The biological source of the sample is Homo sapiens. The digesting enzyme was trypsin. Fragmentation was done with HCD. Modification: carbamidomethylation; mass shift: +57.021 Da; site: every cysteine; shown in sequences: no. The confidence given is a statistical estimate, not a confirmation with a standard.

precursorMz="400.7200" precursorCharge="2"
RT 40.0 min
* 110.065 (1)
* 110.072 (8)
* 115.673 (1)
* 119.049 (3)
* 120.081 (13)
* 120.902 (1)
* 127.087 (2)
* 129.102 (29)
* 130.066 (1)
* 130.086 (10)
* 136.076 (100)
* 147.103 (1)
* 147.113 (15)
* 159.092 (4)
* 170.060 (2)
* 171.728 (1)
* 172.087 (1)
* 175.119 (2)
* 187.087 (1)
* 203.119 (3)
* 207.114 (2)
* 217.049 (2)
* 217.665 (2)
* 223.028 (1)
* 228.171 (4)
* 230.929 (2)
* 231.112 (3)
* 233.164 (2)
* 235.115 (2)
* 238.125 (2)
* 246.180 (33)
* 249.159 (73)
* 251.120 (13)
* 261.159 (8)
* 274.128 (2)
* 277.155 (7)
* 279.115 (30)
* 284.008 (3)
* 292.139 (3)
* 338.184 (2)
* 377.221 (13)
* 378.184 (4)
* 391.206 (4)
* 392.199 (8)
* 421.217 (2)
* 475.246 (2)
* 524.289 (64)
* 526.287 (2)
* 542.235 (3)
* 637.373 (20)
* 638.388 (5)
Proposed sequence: YIFMVK (probable)
PTMs: none
Intensity explained: 85%
Protein match: E3 ubiquitin-protein ligase Midline-1 (MID1, O15344)
Species: Homo sapiens
Neutral mass: 799.425 Da
Annotation:
- 147.113: y1
- 246.180: y2
- 377.221: y3
- 524.289: y4
- 637.373: y5
- 277.155: b2
- 129.102: y1-H2O
- 130.086: y1-NH3
- 228.171: y2-H2O
- 249.159: a2
- 233.164: internal IF-CO
- 251.120: internal FM-CO
- 261.159: internal IF
- 279.115: internal FM
- 378.184: internal FMV
- 392.199: internal IFM
- 120.081: imm F
- 136.076: imm Y